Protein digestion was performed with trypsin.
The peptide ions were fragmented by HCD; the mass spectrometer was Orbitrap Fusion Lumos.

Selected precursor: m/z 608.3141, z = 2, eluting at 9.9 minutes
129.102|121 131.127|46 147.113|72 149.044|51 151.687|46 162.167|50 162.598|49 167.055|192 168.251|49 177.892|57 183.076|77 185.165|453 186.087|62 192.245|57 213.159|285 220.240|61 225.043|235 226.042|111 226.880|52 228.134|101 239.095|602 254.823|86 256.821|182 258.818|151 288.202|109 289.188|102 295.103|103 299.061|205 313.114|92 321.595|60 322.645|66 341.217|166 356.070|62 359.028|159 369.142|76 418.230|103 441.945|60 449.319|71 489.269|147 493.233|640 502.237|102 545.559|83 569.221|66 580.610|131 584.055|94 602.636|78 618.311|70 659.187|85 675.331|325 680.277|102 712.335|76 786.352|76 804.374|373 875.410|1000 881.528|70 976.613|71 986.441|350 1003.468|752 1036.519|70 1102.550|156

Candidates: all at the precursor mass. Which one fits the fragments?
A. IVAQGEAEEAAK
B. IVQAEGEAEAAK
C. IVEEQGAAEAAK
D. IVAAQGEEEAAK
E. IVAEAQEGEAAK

The answer is IVQAEGEAEAAK, option B. b and y ions matched: 9 for A, 12 for B, 8 for C, 7 for D and 7 for E.

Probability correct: 99%
Fragment annotation:
ion	m/z
y1	147.113
y3	289.188
y4	418.230
y5	489.269
y6	618.311
y7	675.331
y8	804.374
y9	875.410
y10	1003.468
y10(2+)	502.237
b2	213.159
b3	341.217
y1-H2O	129.102
y10-NH3	986.441
y10-H2O(2+)	493.233
a2	185.165
internal VQ	228.134